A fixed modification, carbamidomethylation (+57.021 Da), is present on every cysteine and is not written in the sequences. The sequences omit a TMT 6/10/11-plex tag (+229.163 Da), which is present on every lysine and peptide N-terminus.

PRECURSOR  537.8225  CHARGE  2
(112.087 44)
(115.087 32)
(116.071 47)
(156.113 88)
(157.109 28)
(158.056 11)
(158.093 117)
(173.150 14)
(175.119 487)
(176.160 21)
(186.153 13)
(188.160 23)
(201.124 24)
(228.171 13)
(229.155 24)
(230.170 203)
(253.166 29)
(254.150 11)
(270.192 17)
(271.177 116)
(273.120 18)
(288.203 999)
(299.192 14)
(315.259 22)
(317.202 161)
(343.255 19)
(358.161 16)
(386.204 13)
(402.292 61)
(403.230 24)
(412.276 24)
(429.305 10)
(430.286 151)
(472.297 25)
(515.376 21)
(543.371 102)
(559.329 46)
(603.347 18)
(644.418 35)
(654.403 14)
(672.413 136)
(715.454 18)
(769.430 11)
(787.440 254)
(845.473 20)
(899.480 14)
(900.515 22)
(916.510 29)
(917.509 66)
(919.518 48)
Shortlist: no reliable match

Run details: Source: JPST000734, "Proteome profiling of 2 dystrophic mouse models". Sampled organism(s): Mus musculus. Sample details: strain: C57BL/6 background; material: tibialis anterior muscle; health: mixed: healthy and Duchenne muscular dystrophy models; time: 16 weeks of age; multiplexed genotypes: wild type, mdx, mdx52 (3 mice each); fraction: IEF fraction 37. Proteolysis: trypsin. The instrument was Q Exactive, and the fragmentation method was HCD.